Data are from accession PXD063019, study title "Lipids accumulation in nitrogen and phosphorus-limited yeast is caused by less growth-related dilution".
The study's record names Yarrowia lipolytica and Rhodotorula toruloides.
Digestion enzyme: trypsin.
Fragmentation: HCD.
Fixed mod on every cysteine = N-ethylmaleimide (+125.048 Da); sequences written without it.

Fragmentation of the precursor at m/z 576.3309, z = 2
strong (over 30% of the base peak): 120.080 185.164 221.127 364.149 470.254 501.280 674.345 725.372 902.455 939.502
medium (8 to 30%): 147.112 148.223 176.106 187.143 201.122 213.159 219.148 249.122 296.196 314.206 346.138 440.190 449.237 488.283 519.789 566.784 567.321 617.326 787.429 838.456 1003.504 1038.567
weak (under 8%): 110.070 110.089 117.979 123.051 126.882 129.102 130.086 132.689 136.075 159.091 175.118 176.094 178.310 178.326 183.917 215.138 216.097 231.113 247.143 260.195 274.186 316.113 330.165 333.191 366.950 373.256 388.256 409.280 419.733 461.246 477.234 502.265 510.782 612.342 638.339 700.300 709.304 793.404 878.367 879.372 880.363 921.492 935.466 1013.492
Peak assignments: [(147.112, "y1"), (333.191, "y2"), (501.280, "y4"), (638.339, "y5"), (725.372, "y6"), (838.456, "y7"), (419.733, "y7(2+)"), (939.502, "y8"), (470.254, "y8(2+)"), (1038.567, "y9"), (519.789, "y9(2+)"), (213.159, "b2"), (314.206, "b3"), (129.102, "y1-H2O"), (130.086, "y1-NH3"), (921.492, "y8-H2O"), (461.246, "y8-H2O(2+)"), (510.782, "y9-H2O(2+)"), (296.196, "b3-H2O"), (409.280, "b4-H2O"), (185.164, "a2"), (567.321, "precursor-H2O(2+)"), (187.143, "internal TI-CO"), (201.122, "internal VT"), (215.138, "internal TI"), (110.070, "imm. H"), (159.091, "imm. W")]
Potential peptides:
1. IVTISHPAWK: 99%
Theoretical neutral mass: 1150.6499 Da
Error: -2.3 ppm
Share of listed intensity explained: 44%
Cleavages seen: 8 of 9
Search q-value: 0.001
Measured neutral mass: 1150.647 Da